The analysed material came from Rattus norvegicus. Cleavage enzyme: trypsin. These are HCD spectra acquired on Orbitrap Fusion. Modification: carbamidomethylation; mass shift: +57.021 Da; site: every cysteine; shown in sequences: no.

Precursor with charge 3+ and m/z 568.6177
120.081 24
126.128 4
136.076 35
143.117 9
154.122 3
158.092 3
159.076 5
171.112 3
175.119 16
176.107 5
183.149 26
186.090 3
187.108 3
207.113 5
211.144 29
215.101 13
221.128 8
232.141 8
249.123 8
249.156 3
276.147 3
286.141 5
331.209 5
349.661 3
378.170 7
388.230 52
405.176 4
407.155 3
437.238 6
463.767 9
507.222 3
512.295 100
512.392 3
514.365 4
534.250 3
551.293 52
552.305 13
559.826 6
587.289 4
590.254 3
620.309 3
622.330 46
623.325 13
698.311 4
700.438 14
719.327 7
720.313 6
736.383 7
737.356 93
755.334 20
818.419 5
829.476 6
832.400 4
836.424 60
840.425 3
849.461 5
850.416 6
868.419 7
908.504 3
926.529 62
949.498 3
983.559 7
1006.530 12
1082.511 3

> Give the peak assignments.
175.119 [y1 +R] | 232.141 [y2 +G] | 331.209 [y3 +V] | 388.230 [y4 +G] | 551.293 [y5 +Y] | 276.147 [y5++] | 622.330 [y6 +A] | 737.356 [y7 +D] | 836.424 [y8 +V] | 1006.530 [y10 +GI] | 249.123 [b2 +FT] | 698.311 [b6] | 755.334 [b7 +G] | 868.419 [b8 +I] | 1082.511 [b10 +VD] | 158.092 [y1-NH3] | 818.419 [y8-H2O] | 405.176 [b4-H2O] | 850.416 [b8-H2O] | 221.128 [a2] | 840.425 [a8] | 143.117 [GI-CO internal] | 171.112 [GI internal] | 187.108 [VD-CO internal] | 215.101 [VD internal] | 286.141 [VDA internal] | 407.155 [DAYG internal] | 120.081 [immonium F] | 136.076 [immonium Y]

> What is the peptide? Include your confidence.
FTSSFQGIVDAYGVGR
ID confidence: 99%

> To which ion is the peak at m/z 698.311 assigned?
The signal at m/z 698.311 is annotated b6: the first 6 residues (FTSSFQ), charge 1+.

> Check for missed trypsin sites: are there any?
Missed cleavages: none.